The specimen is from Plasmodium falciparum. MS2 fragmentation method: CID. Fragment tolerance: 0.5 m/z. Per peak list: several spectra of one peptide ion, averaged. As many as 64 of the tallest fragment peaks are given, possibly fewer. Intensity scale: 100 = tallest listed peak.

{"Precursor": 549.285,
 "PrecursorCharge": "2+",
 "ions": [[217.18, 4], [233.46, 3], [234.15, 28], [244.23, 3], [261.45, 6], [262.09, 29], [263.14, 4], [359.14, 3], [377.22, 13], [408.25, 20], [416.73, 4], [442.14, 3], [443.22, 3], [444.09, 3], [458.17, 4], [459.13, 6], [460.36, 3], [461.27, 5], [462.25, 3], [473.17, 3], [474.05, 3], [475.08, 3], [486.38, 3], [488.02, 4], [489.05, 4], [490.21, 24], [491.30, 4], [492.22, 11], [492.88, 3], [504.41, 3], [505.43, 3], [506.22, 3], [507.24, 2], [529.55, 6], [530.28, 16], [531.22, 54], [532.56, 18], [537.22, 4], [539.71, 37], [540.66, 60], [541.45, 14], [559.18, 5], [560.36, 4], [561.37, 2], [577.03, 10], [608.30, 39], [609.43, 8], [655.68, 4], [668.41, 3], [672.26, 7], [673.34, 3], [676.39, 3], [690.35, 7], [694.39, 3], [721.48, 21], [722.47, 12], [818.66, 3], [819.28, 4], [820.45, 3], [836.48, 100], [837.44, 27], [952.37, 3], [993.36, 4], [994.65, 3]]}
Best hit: NFDLSIFNK (99%)
Modifications: none | Chemical formula: C51H76N12O15 | Explained intensity: 60% | Cleavages seen: 6 of 8 | Order not shown by the fragments: S5-I6, N8-K9
Fragment matches:
234.15,a2
262.09,b2
359.14,b3-H2O
377.22,b3
408.25,y3
473.17,b4-NH3
490.21,b4
491.30,b4 13C
492.22,y8++
540.66,parent-H2O++
559.18,b5-H2O
608.30,y5
609.43,y5 13C
672.26,b6-H2O
690.35,b6
721.48,y6
722.47,y6 13C
836.48,y7
837.44,b7